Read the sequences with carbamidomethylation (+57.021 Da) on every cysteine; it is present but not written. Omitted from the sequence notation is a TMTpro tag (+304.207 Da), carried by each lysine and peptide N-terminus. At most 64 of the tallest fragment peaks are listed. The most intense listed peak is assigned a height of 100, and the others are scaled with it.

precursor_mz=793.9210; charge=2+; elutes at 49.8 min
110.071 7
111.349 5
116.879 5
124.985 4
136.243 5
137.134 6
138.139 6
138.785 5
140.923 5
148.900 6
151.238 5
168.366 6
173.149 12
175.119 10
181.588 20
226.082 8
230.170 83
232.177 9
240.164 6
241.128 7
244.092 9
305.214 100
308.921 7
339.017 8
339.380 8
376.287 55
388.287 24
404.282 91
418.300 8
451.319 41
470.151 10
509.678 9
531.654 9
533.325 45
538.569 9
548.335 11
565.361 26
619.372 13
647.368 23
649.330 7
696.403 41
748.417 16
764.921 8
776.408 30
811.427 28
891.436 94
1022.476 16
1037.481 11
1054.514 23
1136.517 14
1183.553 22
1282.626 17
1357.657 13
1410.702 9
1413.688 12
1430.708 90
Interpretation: VENEDMNK
ID confidence: 99%
PTMs: only the fixed ones
Formula: C54[13C]14H113N13[15N]4O23S
Calculated monoisotopic mass: 1585.8267 Da
Precursor error: +0.5 ppm
Cleavages seen: 7 of 7
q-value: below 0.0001
Taxon: Mus musculus
Observed mass: 1585.827 Da
Peaks accounted for:
110.071 7 none
111.349 5 none
116.879 5 none
124.985 4 none
136.243 5 none
137.134 6 none
138.139 6 none
138.785 5 none
140.923 5 none
148.900 6 none
151.238 5 none
168.366 6 none
173.149 12 none
175.119 10 none
181.588 20 none
226.082 8 internal EN-H2O
230.170 83 none
232.177 9 none
240.164 6 none
241.128 7 none
244.092 9 internal EN
305.214 100 whole tag
308.921 7 none
339.017 8 none
339.380 8 none
376.287 55 a1
388.287 24 none
404.282 91 b1
418.300 8 none
451.319 41 y1
470.151 10 none
509.678 9 none
531.654 9 none
533.325 45 b2
538.569 9 none
548.335 11 y2-NH3
565.361 26 y2
619.372 13 a3
647.368 23 b3
649.330 7 none
696.403 41 y3
748.417 16 a4
764.921 8 none
776.408 30 b4
811.427 28 y4
891.436 94 b5
1022.476 16 b6
1037.481 11 y6-NH3
1054.514 23 y6
1136.517 14 b7
1183.553 22 y7
1282.626 17 none
1357.657 13 none
1410.702 9 none
1413.688 12 none
1430.708 90 none

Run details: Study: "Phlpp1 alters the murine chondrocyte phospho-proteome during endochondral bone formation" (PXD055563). Sample from Mus musculus. Sample details: material: chondrocytes; extract: total protein (unenriched); fraction: 05. Proteolysis: trypsin. Recorded on Orbitrap Fusion Lumos.